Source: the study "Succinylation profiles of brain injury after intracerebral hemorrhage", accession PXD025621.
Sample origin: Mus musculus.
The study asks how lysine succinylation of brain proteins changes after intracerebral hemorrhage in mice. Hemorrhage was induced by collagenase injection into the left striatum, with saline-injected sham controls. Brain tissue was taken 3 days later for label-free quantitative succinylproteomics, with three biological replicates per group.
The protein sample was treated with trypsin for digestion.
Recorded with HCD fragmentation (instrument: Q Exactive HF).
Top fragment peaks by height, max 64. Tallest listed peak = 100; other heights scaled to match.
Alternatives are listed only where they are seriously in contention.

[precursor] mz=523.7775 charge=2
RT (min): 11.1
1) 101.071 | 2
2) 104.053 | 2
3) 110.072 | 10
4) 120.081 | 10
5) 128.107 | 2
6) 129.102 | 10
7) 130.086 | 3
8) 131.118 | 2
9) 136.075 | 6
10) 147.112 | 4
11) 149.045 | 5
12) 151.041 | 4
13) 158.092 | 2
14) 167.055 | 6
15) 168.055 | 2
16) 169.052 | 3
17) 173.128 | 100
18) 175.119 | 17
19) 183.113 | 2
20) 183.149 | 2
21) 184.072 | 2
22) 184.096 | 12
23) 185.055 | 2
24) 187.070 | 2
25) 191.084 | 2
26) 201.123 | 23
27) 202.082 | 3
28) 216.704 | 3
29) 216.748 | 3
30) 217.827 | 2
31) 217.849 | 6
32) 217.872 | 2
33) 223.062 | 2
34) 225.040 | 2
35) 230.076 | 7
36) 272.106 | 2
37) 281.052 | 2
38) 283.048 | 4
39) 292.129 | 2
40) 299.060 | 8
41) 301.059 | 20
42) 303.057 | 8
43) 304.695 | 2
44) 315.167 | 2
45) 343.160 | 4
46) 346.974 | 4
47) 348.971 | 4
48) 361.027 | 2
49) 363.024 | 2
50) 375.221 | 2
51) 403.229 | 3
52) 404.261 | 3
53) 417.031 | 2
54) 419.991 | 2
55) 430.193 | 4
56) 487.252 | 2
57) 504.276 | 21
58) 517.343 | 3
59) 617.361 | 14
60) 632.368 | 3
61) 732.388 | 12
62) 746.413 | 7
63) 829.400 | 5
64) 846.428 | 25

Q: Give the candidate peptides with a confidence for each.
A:
1. SLNDITK(+100.02)R (0.99)

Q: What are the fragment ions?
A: 158.092 y1-NH3+ | 173.128 a2+ | 175.119 y1+ | 183.113 b2-H2O+ | 201.123 b2+ | 202.082 internal ND-CO | 230.076 internal ND | 315.167 b3+ | 343.160 internal LND | 403.229 y2+ | 430.193 b4+ | 487.252 y3-NH3+ | 504.276 y3+ | 617.361 y4+ | 732.388 y5+ | 829.400 y6-NH3+ | 846.428 y6+

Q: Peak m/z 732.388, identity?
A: The ion at m/z 732.388 is y5+, corresponding to the last 5 residues (DITKR), charge 1+.